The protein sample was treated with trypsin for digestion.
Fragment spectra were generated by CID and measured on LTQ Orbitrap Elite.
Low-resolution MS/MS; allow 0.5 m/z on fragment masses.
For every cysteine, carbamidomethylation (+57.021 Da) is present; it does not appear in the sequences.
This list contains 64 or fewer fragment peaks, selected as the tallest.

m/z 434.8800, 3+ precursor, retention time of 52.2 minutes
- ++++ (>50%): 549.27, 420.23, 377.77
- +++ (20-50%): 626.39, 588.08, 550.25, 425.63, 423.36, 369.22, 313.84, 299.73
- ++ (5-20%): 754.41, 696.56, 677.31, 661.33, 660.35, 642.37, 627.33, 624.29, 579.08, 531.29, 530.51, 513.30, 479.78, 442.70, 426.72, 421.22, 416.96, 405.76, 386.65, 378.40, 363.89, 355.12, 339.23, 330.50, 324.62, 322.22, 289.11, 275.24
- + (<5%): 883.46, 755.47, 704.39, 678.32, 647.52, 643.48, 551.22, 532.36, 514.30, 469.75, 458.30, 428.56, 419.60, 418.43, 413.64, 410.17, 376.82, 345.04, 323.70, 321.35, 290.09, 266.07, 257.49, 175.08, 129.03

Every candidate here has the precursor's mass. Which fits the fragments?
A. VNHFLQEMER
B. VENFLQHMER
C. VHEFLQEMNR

C, that is, VHEFLQEMNR. b and y ions matched in the spectrum: 1 for A, 1 for B and 15 for C.

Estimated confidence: high, 99%
Explained peaks:
175.08	y1
289.11	y2
313.84	b5²⁺
339.23	y5²⁺
377.77	b6²⁺
420.23	y3
421.22	y3+i
513.30	b4
514.30	b4+i
531.29	y4-H2O
532.36	y4-H2O+i
549.27	y4
550.25	y4+i
626.39	b5
627.33	b5+i
677.31	y5
678.32	y5+i
754.41	b6
755.47	b6+i
883.46	b7